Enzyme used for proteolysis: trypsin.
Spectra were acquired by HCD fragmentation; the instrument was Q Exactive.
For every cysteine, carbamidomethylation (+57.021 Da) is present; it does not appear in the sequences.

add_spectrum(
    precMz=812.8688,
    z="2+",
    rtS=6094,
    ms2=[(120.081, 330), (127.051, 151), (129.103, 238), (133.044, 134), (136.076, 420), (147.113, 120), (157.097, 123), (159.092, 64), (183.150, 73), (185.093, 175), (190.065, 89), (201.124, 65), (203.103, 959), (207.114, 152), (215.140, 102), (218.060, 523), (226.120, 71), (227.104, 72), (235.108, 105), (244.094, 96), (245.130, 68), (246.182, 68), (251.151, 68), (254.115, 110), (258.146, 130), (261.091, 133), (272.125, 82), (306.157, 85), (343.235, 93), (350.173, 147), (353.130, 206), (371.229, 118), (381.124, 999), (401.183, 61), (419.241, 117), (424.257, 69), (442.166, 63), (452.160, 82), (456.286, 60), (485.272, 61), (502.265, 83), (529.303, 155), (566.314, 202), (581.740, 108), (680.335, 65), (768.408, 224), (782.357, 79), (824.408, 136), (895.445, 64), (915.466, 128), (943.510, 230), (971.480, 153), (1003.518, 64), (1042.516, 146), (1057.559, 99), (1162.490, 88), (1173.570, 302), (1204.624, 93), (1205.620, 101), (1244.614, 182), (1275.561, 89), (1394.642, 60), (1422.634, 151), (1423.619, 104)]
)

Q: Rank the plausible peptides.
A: CGYAGSNFPAHIFPS - 0.99

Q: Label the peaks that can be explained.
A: 120.081 [imm. F] | 133.044 [a1] | 136.076 [imm. Y] | 185.093 [y2-H2O] | 190.065 [a2] | 203.103 [y2] | 207.114 [int YA-CO] | 218.060 [b2] | 235.108 [int YA] | 245.130 [int FP] | 251.151 [int HI] | 306.157 [int PAH] | 350.173 [y3] | 353.130 [a3] | 381.124 [b3] | 419.241 [int PAHI] | 452.160 [b4] | 566.314 [int PAHIF] | 581.740 [b11^2] | 768.408 [y7] | 915.466 [y8] | 1162.490 [b11] | 1173.570 [y11] | 1244.614 [y12] | 1275.561 [b12] | 1394.642 [a13] | 1422.634 [b13]

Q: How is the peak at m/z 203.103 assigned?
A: Ion: y2. m/z: 203.103. Corresponds to the last 2 residues (PS), charge 1+.

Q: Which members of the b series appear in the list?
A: b2, b3, b4, b11, b12 and b13.